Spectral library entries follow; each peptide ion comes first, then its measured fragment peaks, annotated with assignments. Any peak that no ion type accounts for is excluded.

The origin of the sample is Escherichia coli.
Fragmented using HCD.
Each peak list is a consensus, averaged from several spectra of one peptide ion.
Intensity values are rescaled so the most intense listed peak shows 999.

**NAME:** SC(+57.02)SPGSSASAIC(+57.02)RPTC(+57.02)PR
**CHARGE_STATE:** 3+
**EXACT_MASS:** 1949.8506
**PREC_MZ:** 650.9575
#Ion m/z;intensity;assignment
133.043;22;immonium C(cam)
155.081;27;int. PG
157.097;32;int. SP-28
175.119;64;y1
185.092;26;int. SP
220.075;69;a2
248.070;221;b2
335.102;94;b3
539.592;220;y15^3
568.604;40;y16^3
609.298;47;y10^2
630.302;28;y5
644.813;54;y11^2
688.330;107;y12^2
731.847;172;y13^2
800.376;48;y15-17^2
808.885;999;y15^2
843.397;38;y16-18^2
852.400;657;y16^2
Confidence: confident

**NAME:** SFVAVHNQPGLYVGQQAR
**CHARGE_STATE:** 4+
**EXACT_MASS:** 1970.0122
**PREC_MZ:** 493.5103
#Ion m/z;intensity;assignment
120.081;207;immonium F
136.076;900;immonium Y
155.082;99;int. PG
158.093;77;y1-17
175.119;235;y1
186.087;73;int. GQ
207.113;630;a2
235.108;192;b2
246.156;76;y2
268.166;215;int. PGL
357.189;61;y3-17
374.215;189;y3
417.246;111;int. FVAV
485.250;74;y4-17
502.274;151;y4
519.262;61;b10^2
542.268;109;y5-17
559.295;999;y5
658.364;274;y6
821.426;101;y7
883.444;169;b8
1037.517;167;b10
1150.597;82;b11
Confidence: confident